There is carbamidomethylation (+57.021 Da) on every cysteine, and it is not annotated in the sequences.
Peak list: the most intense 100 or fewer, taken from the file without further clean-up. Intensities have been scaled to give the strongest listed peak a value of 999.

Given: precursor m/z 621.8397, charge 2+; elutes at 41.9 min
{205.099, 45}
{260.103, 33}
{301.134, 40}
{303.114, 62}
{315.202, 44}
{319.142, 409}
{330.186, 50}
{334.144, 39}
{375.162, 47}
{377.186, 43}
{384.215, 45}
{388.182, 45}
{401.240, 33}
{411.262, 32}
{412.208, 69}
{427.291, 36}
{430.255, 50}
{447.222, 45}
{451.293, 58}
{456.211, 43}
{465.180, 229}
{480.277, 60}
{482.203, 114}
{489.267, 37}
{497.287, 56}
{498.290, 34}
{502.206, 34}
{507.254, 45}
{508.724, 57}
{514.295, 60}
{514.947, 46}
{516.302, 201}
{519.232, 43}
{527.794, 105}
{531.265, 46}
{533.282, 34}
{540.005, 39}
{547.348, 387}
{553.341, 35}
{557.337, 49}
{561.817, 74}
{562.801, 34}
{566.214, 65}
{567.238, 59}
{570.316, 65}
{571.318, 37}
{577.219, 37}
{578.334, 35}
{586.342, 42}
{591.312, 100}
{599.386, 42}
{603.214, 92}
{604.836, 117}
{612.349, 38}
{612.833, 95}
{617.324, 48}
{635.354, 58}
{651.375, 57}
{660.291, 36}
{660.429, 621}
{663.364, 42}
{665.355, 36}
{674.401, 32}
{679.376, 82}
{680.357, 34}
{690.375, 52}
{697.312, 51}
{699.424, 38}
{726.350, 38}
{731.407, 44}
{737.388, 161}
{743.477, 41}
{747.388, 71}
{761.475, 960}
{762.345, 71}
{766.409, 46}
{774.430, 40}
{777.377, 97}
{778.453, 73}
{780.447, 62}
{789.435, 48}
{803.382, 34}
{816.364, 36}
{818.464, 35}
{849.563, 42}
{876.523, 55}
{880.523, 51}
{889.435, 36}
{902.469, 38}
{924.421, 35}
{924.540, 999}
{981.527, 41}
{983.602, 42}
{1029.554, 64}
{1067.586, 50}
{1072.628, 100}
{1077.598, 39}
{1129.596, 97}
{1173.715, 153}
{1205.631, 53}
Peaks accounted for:
mz,ion
547.348,y5
660.429,y6 +I
761.475,y7 +T
924.540,y8 +Y
319.142,b3 +NGF
482.203,b4 +Y
527.794,y9-17(2+)
465.180,b4-17
612.833,precursor-18(2+)
205.099,internal GF
401.240,internal STLV
Proposed peptide: NGFYTISTLVK
How sure: 90%
Modified residues: none; Theoretical neutral mass: 1241.6656 Da; Precursor mass error: -0.6 ppm; Backbone bonds with an ion: 4 of 10; Precursor neutral mass: 1241.665 Da

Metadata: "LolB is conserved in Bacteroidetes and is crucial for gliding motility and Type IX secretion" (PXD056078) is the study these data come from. The biological material was derived from Flavobacterium johnsoniae. Membranes pelleted by ultracentrifugation, inner membrane solubilized with N-lauroylsarcosine; FASP trypsin digestion; nanoElute2 60 min gradient, C18 25 cm column; timsTOF Pro PASEF; PEAKS label-free quantification. Digested with trypsin. Measurements were performed with timsTOF Pro as the instrument.